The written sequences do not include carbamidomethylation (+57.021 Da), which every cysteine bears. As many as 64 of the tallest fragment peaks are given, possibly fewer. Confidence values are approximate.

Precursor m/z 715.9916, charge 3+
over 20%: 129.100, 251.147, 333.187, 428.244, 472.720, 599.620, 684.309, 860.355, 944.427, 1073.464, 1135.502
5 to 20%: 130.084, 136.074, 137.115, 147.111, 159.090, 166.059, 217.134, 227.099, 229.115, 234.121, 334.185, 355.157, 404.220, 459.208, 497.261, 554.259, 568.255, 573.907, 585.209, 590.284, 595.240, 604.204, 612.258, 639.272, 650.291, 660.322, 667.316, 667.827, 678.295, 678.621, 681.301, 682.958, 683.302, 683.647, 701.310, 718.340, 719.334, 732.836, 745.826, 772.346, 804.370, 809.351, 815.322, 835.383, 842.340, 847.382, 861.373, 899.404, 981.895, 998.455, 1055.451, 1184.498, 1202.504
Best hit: IHT[Phospho]GDKNVQEPEQGEAWK (prob. 0.99)
Precursor mass error: +0.1 ppm
Matched intensity: 49%
Backbone bonds with an ion: 11 of 17
Protein match: Zinc finger protein with KRAB and SCAN domains 3 (ZKSCAN3, Q9BRR0)
Protein positions: 447-464
Neutral mass: 2144.953 Da
Marked peaks: 147.111: y1, 333.187: y2, 404.220: y3, 590.284: y5, 718.340: y6, 847.382: y7, 944.427: y8, 472.720: y8^2+, 678.295: y17^3+, 251.147: b2, 604.204: b5, 1073.464: b9, 1202.504: b10, 129.100: y1-18, 130.084: y1-17, 701.310: y6-17, 899.404: y16-98^2+, 334.185: b3-98, 1055.451: b9-18, 1184.498: b10-18, 227.099: internal-EP, 355.157: internal-QEP, 612.258: internal-PEQGEA, 159.090: Imm-W, 678.621: y17^3+ isotope, 719.334: y6 isotope

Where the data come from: Species: Homo sapiens. The instrument in this experiment was Orbitrap Fusion.